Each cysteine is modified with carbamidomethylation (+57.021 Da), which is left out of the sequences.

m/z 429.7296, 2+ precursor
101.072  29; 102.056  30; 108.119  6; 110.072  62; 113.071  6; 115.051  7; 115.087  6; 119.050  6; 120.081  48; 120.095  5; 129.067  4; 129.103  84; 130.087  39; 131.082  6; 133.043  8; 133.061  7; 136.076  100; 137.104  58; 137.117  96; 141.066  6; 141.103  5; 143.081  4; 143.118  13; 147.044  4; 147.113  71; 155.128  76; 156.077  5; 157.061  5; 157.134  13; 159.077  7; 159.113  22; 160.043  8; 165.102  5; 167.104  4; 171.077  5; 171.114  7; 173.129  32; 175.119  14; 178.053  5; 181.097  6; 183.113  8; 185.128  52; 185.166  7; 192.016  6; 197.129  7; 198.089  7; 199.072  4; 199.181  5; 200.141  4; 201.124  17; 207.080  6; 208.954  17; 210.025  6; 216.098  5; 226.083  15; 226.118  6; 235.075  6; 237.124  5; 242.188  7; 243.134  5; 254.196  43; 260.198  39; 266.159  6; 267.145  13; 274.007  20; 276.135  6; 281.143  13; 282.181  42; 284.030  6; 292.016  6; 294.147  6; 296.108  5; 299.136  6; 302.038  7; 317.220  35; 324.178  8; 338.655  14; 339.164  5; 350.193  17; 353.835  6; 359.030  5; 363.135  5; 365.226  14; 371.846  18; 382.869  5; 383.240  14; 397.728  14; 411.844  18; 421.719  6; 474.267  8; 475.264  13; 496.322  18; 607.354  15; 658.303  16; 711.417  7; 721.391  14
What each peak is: 155.128 y1 +K[+8.0142], 254.196 y2 +V, 383.240 y3 +E, 496.322 y4 +L, 711.417 y6 +SQ, 235.075 b2 +M[+15.9949]S, 363.135 b3 +Q, 137.117 y1-H2O, 365.226 y3-H2O, 607.354 y5-NH3, 171.077 b2-CH4SO, 299.136 b3-CH4SO, 207.080 a2, 397.728 prec-CH4SO++, 101.072 immonium Q, 102.056 immonium E
Potential peptides:
  M[+15.9949]SQLEVK[+8.0142] | 0.90
Modifications: oxidation on M1 and a heavy SILAC label on K7
Theoretical neutral mass: 857.4408 Da
Error: +4.5 ppm
Share of listed intensity explained: 24%
Precursor neutral mass: 857.445 Da
Residues whose order the peaks leave open: none

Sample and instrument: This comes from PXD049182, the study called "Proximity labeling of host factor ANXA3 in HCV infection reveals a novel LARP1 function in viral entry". Sample details: organism: Homo sapiens; hepatitis C virus; strain: Huh7.5; material: cell lysate streptavidin pull-down; extract: biotinylated proteins, streptavidin enrichment, in-gel trypsin digest. Protein digestion was performed with trypsin. Fragmentation: HCD; instrument: Q Exactive.